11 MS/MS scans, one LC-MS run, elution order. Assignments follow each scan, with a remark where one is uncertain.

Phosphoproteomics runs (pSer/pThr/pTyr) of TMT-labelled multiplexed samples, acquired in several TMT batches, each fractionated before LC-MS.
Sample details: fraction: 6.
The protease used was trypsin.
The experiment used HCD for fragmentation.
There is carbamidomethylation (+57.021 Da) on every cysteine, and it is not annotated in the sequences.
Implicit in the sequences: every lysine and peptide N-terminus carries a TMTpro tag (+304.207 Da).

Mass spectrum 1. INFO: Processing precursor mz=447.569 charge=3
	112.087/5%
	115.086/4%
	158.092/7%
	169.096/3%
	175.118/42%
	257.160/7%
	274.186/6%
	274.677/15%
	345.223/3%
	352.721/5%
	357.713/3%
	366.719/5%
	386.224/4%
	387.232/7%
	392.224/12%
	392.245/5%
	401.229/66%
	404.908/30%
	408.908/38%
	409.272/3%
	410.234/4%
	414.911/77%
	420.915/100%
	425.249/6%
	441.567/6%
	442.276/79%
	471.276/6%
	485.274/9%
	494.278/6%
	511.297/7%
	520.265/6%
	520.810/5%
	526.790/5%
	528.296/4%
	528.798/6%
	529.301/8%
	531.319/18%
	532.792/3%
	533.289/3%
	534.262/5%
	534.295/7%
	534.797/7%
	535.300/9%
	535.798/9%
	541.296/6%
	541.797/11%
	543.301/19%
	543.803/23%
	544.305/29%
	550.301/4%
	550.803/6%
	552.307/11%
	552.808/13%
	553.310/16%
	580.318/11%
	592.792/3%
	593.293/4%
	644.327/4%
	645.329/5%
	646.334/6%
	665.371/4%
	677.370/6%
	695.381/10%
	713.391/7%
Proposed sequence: SRPSS(+79.97)PAVR
ID confidence: 75%
Could also be: SRPS(+79.97)SPAVR [20%]
Too few site-determining ions to place the modification firmly.
Ions assigned under the best match: 112.087 [imm R-NH3], 158.092 [y1-NH3], 169.096 [int. PA], 175.118 [y1], 257.160 [y2-NH3], 274.186 [y2], 274.677 [b2 2+], 345.223 [y3], 357.713 [b4-H2O 2+], 366.719 [b4 2+], 392.245 [b1], 401.229 [b5-H3PO4 2+], 414.911 [precursor-H3PO4 3+], 425.249 [y4-NH3], 441.567 [precursor-H2O 3+], 442.276 [y4], 485.274 [b7-H3PO4 2+], 511.297 [y5-H3PO4], 531.319 [b2-NH3], 534.262 [b7 2+], 695.381 [y7-H3PO4]

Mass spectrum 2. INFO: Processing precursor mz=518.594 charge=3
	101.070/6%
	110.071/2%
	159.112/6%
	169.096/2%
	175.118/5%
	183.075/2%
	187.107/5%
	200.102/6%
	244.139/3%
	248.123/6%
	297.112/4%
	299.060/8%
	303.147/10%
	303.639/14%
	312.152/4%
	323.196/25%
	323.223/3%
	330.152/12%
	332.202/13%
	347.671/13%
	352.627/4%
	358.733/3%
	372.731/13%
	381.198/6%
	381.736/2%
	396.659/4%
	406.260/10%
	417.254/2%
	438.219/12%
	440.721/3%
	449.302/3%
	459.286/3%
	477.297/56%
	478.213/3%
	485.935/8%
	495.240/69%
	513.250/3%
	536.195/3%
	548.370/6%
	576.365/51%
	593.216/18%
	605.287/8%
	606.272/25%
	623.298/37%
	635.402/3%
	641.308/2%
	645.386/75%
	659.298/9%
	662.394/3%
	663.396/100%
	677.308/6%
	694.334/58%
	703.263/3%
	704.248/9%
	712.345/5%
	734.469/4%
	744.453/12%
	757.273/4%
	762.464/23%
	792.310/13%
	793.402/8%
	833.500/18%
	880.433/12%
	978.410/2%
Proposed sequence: TAVSVAQGGHS(+79.97)R
ID confidence: 99%
Calculated monoisotopic mass: 1552.7684 Da
Bonds covered: 9 of 11
Ions assigned: 101.070 [imm Q], 110.071 [imm H], 159.112 [int. VS-CO], 169.096 [int. VS-H2O], 175.118 [y1], 187.107 [int. VS], 200.102 [int. AQ], 244.139 [y2-H3PO4], 248.123 [y5-H3PO4 2+], 297.112 [y5 2+], 312.152 [y6-H3PO4 2+], 347.671 [y7-H3PO4 2+], 352.627 [y6-NH3 2+], 381.198 [y3-H3PO4], 396.659 [y7 2+], 406.260 [b1], 438.219 [y4-H3PO4], 440.721 [y9-H3PO4 2+], 449.302 [a2], 459.286 [b2-H2O], 477.297 [b2], 485.935 [precursor-H3PO4 3+], 495.240 [y5-H3PO4], 536.195 [y4], 548.370 [a3], 576.365 [b3], 593.216 [y5], 623.298 [y6-H3PO4], 635.402 [a4], 645.386 [b4-H2O], 663.396 [b4], 694.334 [y7-H3PO4], 703.263 [y6-H2O], 704.248 [y6-NH3], 734.469 [a5], 744.453 [b5-H2O], 762.464 [b5], 792.310 [y7], 793.402 [y8-H3PO4], 833.500 [b6], 880.433 [y9-H3PO4], 978.410 [y9]

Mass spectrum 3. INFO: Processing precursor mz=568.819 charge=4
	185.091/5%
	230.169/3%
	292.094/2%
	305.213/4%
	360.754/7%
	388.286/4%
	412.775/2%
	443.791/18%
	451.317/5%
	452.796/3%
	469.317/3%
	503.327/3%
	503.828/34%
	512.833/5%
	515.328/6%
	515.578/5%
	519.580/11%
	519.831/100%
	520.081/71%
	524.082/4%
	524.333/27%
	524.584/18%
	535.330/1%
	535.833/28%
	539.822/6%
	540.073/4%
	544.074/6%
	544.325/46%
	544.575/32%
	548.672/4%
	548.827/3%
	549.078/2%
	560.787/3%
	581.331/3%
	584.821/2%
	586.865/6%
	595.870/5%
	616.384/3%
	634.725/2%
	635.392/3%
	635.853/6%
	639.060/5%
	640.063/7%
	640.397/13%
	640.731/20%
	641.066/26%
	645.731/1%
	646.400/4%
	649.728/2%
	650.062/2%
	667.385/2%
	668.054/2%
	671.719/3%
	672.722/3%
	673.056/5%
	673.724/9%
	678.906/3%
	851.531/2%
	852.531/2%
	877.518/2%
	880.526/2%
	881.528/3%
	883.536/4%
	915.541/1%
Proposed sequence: SKLS(+79.97)PS(+79.97)PSLRK
ID confidence: 50%
Could also be: SKLS(+79.97)PSPS(+79.97)LRK [45%]
Too few site-determining ions to place the modification firmly.
Ions assigned under the best match: 305.213 [whole tag], 360.754 [y3 2+], 412.775 [b2 2+], 443.791 [y5-H2O 2+], 451.317 [y1], 452.796 [y5 2+], 469.317 [b3 2+], 503.828 [b4-H3PO4 2+], 535.833 [y7-H3PO4 2+], 544.325 [precursor-H3PO4 4+], 544.575 [precursor-H3PO4 4+ isotope], 584.821 [y7 2+], 635.853 [b6-H3PO4 2+]

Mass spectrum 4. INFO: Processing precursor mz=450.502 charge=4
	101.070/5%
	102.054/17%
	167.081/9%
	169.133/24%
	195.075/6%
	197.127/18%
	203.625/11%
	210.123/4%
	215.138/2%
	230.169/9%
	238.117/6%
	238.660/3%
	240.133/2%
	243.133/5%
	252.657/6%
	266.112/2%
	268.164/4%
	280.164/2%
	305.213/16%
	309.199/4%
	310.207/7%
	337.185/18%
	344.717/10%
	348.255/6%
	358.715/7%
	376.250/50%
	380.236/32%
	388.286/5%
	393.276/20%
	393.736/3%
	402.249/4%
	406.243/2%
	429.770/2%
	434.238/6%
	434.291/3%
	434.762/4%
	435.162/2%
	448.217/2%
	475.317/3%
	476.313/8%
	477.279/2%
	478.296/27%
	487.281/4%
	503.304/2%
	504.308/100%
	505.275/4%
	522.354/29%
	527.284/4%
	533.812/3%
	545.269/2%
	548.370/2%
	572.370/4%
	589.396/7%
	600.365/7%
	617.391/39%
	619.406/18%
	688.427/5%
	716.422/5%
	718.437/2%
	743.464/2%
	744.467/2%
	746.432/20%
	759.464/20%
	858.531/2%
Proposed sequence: AQLEPVAS(+79.97)PAK
ID confidence: 99%
Calculated monoisotopic mass: 1797.9887 Da
Bonds covered: 6 of 10
Ions assigned: 101.070 [imm Q], 102.054 [imm E], 169.133 [int. PV-CO], 197.127 [int. PV], 215.138 [int. LE-CO], 243.133 [int. LE], 268.164 [int. PVA], 305.213 [whole tag], 310.207 [y3 2+], 344.717 [y4-H3PO4 2+], 348.255 [a1], 376.250 [b1], 380.236 [y5-H3PO4 2+], 429.770 [y6-H3PO4 2+], 434.291 [y1-NH3], 435.162 [int. PVAS(+79.97)], 476.313 [a2], 478.296 [y7-H3PO4 2+], 487.281 [b2-NH3], 504.308 [b2], 522.354 [y2], 527.284 [y7 2+], 589.396 [a3], 600.365 [b3-NH3], 617.391 [b3], 619.406 [y3], 688.427 [y4-H3PO4], 718.437 [a4], 746.432 [b4], 759.464 [y5-H3PO4], 858.531 [y6-H3PO4]

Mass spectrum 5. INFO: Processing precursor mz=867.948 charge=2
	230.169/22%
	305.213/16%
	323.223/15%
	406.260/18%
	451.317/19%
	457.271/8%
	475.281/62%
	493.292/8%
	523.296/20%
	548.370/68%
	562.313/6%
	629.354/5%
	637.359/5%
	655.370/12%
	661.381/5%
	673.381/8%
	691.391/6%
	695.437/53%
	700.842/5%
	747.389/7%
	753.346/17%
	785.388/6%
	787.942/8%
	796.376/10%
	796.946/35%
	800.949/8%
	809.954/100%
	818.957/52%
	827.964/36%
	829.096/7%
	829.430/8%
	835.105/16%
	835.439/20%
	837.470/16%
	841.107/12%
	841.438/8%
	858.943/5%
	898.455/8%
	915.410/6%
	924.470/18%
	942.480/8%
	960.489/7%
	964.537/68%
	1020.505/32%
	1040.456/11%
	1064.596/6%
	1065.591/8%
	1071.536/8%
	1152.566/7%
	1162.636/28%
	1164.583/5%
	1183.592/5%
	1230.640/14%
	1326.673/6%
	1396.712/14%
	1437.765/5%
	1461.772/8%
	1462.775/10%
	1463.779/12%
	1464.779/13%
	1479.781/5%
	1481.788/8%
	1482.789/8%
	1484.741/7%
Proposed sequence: TS(+79.97)PTPGDFPK
ID confidence: 98%
Calculated monoisotopic mass: 1733.8886 Da
Bonds covered: 7 of 9
Ions assigned: 305.213 [whole tag], 406.260 [b1], 451.317 [y1], 475.281 [b2-H3PO4], 548.370 [y2], 673.381 [b4-H3PO4], 695.437 [y3], 753.346 [b4-H2O], 818.957 [precursor-H3PO4 2+], 858.943 [precursor-H2O 2+], 942.480 [b7-H3PO4], 964.537 [y6], 1040.456 [b7], 1065.591 [y7], 1162.636 [y8]

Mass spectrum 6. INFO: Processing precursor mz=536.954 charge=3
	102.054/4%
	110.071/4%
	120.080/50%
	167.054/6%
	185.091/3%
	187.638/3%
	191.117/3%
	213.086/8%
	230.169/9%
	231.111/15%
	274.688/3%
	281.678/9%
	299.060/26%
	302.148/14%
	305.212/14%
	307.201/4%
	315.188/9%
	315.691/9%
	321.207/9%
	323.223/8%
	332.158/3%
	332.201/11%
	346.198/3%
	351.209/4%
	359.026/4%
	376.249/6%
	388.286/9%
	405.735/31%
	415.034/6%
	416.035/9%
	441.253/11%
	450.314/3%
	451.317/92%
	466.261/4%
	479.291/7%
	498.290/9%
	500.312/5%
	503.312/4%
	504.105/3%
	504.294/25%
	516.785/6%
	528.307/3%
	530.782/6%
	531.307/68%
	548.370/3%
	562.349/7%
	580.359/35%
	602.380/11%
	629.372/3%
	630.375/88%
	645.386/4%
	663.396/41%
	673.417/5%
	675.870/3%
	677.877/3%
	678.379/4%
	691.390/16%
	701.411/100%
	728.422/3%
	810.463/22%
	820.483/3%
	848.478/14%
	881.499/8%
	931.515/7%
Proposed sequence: PEVAFT(+79.97)EK
ID confidence: 99%
Calculated monoisotopic mass: 1607.8457 Da
Bonds covered: 6 of 7
Ions assigned: 102.054 [imm E], 120.080 [imm F], 281.678 [y2-H2O 2+], 305.212 [whole tag], 332.201 [y3-H3PO4 2+], 405.735 [y4-H3PO4 2+], 441.253 [y5-H3PO4 2+], 451.317 [y1], 503.312 [a2], 504.294 [precursor-H3PO4 3+], 531.307 [b2], 562.349 [y2-H2O], 580.359 [y2], 602.380 [a3], 630.375 [b3], 663.396 [y3-H3PO4], 673.417 [a4], 701.411 [b4], 810.463 [y4-H3PO4], 820.483 [a5], 848.478 [b5], 881.499 [y5-H3PO4], 931.515 [b6-H3PO4]

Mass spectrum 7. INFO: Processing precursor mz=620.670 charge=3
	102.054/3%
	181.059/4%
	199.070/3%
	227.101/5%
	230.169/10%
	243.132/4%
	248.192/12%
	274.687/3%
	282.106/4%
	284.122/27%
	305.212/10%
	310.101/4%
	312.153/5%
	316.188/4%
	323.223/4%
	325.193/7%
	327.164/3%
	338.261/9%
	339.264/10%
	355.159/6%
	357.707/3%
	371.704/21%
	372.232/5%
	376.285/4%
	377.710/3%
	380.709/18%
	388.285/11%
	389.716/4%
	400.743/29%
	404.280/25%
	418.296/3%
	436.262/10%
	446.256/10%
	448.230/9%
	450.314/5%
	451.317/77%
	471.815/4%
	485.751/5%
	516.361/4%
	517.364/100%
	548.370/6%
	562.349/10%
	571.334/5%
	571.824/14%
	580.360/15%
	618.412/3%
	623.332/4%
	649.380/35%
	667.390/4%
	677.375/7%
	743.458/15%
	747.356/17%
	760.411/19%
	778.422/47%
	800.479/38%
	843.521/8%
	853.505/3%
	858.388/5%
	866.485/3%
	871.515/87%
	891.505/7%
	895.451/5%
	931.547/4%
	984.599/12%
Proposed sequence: VIPEGALES(+79.97)EK
ID confidence: 99%
Calculated monoisotopic mass: 1858.9938 Da
Bonds covered: 9 of 10
Ions assigned: 102.054 [imm E], 227.101 [int. PE], 243.132 [int. LE], 284.122 [int. PEG], 305.212 [whole tag], 325.193 [y3-H3PO4 2+], 355.159 [int. PEGA], 376.285 [a1], 389.716 [y4-H3PO4 2+], 404.280 [b1], 446.256 [y5-H3PO4 2+], 451.317 [y1], 517.364 [b2], 562.349 [y2-H2O], 580.360 [y2], 623.332 [y9-H3PO4 2+], 649.380 [y3-H3PO4], 743.458 [b4], 747.356 [y3], 778.422 [y4-H3PO4], 800.479 [b5], 843.521 [a6], 853.505 [b6-H2O], 858.388 [y4-H2O], 871.515 [b6], 891.505 [y5-H3PO4], 984.599 [b7]

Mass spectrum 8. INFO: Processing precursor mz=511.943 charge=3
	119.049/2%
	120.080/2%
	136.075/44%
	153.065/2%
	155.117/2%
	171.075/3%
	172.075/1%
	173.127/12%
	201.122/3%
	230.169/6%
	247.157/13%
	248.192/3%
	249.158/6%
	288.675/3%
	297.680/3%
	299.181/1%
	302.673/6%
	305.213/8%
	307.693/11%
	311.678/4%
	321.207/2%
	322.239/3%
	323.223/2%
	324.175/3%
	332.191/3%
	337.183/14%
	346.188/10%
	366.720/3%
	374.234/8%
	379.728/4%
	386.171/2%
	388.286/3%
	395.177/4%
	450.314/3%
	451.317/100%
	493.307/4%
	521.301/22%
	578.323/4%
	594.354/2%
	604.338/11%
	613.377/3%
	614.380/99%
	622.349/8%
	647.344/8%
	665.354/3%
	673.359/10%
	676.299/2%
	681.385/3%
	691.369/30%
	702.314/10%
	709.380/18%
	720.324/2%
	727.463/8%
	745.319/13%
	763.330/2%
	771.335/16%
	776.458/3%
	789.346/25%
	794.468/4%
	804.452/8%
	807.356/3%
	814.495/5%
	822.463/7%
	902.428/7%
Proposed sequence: S(+79.97)FTSLYK
ID confidence: 99%
Calculated monoisotopic mass: 1532.8137 Da
Bonds covered: 4 of 6
Ions assigned: 120.080 [imm F], 136.075 [imm Y], 173.127 [int. SL-CO], 201.122 [int. SL], 299.181 [y2-NH3 2+], 305.213 [whole tag], 307.693 [y2 2+], 451.317 [y1], 521.301 [b2-H3PO4], 614.380 [y2], 622.349 [b3-H3PO4], 702.314 [b3-H2O], 709.380 [b4-H3PO4], 720.324 [b3], 727.463 [y3], 789.346 [b4-H2O], 807.356 [b4], 814.495 [y4], 822.463 [b5-H3PO4], 902.428 [b5-H2O]

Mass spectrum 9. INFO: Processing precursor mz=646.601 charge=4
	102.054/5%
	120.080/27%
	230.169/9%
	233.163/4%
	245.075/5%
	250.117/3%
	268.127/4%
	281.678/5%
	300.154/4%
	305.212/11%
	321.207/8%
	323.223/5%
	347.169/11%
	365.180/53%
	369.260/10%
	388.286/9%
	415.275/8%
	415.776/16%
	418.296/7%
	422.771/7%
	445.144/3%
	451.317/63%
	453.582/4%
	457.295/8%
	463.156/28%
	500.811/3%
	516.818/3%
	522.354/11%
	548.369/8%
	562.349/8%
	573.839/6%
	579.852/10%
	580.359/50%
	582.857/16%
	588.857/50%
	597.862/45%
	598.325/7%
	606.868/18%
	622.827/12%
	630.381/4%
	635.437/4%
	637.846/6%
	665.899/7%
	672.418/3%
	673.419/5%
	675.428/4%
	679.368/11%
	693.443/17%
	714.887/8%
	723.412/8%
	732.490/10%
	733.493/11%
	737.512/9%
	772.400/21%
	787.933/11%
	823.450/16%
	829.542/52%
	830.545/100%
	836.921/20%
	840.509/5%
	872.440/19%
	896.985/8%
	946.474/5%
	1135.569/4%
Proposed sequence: KPS(+79.97)ENLADEAFLEK
ID confidence: 95%
Calculated monoisotopic mass: 2582.3815 Da
Bonds covered: 10 of 13
Ions assigned: 102.054 [imm E], 120.080 [imm F], 281.678 [y2-H2O 2+], 300.154 [int. LAD], 305.212 [whole tag], 369.260 [b1 2+], 451.317 [y1], 516.818 [b4-H3PO4 2+], 562.349 [y2-H2O], 573.839 [b5-H3PO4 2+], 580.359 [y2], 622.827 [b5 2+], 630.381 [b6-H3PO4 2+], 665.899 [b7-H3PO4 2+], 675.428 [y3-H2O], 679.368 [b6 2+], 693.443 [y3], 714.887 [b7 2+], 723.412 [b8-H3PO4 2+], 737.512 [b1], 772.400 [b8 2+], 787.933 [b9-H3PO4 2+], 823.450 [b10-H3PO4 2+], 836.921 [b9 2+], 840.509 [y4], 872.440 [b10 2+], 896.985 [b11-H3PO4 2+]

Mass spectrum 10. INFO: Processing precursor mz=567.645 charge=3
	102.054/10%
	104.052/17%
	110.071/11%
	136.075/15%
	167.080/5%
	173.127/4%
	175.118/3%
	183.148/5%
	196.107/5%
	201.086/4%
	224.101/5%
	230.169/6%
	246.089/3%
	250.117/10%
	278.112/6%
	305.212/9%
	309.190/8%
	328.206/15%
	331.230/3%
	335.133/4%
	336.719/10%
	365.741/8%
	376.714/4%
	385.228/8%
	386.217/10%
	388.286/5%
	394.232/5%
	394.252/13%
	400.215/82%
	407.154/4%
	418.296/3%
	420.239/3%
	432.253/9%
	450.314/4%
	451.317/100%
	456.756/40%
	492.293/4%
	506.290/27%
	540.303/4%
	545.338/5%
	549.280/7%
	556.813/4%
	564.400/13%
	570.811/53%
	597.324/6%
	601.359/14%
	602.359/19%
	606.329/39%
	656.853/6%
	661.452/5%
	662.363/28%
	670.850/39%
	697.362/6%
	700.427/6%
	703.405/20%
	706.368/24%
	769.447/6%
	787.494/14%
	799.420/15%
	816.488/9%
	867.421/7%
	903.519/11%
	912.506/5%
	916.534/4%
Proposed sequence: LS(+79.97)NVSLTGLGTVR
ID confidence: 85%
Calculated monoisotopic mass: 1699.9194 Da
Bonds covered: 8 of 12
Ions assigned: 175.118 [y1], 305.212 [whole tag], 418.296 [b1], 432.253 [y4], 545.338 [y5], 601.359 [b3-H3PO4], 602.359 [y6], 700.427 [b4-H3PO4], 703.405 [y7], 816.488 [y8], 867.421 [b5-H2O], 903.519 [y9]

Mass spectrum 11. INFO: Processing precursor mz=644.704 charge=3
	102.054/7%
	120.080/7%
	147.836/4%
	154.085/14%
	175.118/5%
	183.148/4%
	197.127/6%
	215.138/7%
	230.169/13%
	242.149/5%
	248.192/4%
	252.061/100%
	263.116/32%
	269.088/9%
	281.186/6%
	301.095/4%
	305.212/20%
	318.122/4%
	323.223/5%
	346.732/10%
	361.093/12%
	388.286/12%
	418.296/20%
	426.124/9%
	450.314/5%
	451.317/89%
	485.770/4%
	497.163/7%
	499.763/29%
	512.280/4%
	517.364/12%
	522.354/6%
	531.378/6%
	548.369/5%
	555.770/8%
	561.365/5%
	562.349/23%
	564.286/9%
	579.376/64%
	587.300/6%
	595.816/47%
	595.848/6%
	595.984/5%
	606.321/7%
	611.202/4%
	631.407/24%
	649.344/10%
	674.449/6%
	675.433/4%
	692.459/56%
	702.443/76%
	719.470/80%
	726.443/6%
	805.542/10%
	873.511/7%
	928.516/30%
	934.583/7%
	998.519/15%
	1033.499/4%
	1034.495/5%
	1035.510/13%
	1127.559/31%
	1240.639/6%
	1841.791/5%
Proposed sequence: GWT(+79.97)LRELIQK
ID confidence: 85%
Calculated monoisotopic mass: 1931.0891 Da
Bonds covered: 5 of 9
Ions assigned: 102.054 [imm E], 305.212 [whole tag], 346.732 [y3 2+], 451.317 [y1], 499.763 [b5 2+], 555.770 [b6-NH3 2+], 561.365 [y2-H2O], 562.349 [y2-NH3], 564.286 [b6 2+], 579.376 [y2], 674.449 [y3-H2O], 675.433 [y3-NH3], 692.459 [y3], 805.542 [y4], 934.583 [y5], 998.519 [b5], 1127.559 [b6], 1240.639 [b7]